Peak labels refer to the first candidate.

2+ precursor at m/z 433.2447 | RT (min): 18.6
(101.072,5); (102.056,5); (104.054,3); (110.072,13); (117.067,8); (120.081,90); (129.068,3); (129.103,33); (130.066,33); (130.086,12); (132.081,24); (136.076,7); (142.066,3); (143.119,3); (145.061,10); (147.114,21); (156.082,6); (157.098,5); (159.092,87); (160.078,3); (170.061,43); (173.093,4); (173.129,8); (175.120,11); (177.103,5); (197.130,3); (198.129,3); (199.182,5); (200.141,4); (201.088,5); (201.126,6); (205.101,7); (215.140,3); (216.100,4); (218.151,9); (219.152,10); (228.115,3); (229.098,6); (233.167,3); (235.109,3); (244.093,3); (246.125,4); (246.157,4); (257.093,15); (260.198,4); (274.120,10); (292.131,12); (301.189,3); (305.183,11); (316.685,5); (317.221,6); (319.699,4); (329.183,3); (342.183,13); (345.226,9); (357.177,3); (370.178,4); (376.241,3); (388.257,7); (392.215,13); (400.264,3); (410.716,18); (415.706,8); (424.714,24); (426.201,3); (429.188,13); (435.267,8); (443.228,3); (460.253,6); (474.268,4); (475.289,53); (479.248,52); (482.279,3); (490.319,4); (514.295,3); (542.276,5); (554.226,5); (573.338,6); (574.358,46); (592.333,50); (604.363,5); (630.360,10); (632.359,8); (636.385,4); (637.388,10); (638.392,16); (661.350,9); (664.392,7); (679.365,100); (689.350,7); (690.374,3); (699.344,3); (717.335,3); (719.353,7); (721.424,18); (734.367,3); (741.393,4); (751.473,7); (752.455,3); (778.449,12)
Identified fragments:
- 120.081: Imm-F
- 475.289: y5
- 574.358: y6
- 129.103: y1-H2O
- 147.114: y1
- 721.424: y7
- 130.086: y1-NH3
- 292.131: b3
- 778.449: y8
- 274.120: b3-H2O
- 145.061: b2
- 117.067: a2
- 388.257: y4
- 317.221: y3
- 216.100: internal SAG
- 260.198: y2
- 329.183: internal SAGL
Rank 1: SGFVSAGLK
Confidence: 99%
Close rivals: none close
Chemical formula: C39H64N10O12
Monoisotopic mass: 864.4705 Da
Precursor mass error: +5.0 ppm
Bond coverage: 8 of 8
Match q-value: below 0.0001
Measured neutral mass: 864.475 Da
Order not shown by the fragments: none
Another precursor seems to contribute: WSLSSSAK, charge 2, m/z 433.23; its peaks: y2 218.151, y3 305.183, y4 392.215, y5 479.248, y6 592.333, y7 679.365

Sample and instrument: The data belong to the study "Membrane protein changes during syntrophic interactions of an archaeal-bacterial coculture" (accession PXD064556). The study's record names Nitratidesulfovibrio vulgaris str. Hildenborough and Methanococcus maripaludis S2. Sample details: material: whole cells; medium: CCMA medium, anaerobic, 37 °C; time: stationary phase. Proteins were subjected to digestion with trypsin. Recorded with HCD fragmentation (instrument: Orbitrap Exploris 480).